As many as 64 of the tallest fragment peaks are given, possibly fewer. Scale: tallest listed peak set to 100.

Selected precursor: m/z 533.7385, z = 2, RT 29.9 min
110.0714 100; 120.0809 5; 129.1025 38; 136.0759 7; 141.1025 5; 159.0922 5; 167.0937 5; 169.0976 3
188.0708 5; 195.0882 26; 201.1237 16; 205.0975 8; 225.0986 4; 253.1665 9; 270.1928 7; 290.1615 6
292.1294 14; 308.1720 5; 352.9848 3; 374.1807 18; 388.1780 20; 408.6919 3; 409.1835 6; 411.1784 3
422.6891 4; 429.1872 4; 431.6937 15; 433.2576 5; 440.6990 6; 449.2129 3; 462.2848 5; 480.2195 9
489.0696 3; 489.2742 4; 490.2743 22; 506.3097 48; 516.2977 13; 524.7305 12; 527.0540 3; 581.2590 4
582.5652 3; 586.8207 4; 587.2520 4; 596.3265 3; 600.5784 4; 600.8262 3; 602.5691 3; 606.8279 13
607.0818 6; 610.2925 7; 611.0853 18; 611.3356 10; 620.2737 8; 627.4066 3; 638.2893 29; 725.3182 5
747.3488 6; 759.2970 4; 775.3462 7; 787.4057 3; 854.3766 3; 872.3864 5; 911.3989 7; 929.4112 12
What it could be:
1. HGLGDTGHSW | 99%
Elemental formula: C46H63N15O15 | Intensity explained: 51% | Precursor neutral mass: 1065.462 Da
Explained peaks:
205.0975 y1
292.1294 y2
429.1872 y3
587.2520 y5
759.2970 y7
872.3864 y8
929.4112 y9
195.0882 b2
308.1720 b3
480.2195 b5
638.2893 b7
775.3462 b8
388.1780 b8²⁺
431.6937 b9²⁺
411.1784 y3-H2O
854.3766 y8-H2O
911.3989 y9-H2O
290.1615 b3-H2O
620.2737 b7-H2O
422.6891 b9-H2O²⁺
167.0937 a2
610.2925 a7
747.3488 a8
524.7305 precursor-H2O²⁺
225.0986 HS internal
110.0714 Imm-H
159.0922 Imm-W

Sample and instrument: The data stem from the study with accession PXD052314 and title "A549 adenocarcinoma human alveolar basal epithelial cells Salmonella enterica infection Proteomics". The study covers Escherichia coli and Homo sapiens. Experimental condition: strain: A549; material: cells. Keep in mind that nobody digested this sample with a protease before measuring it. MS/MS on Orbitrap Exploris 480, fragmentation by HCD.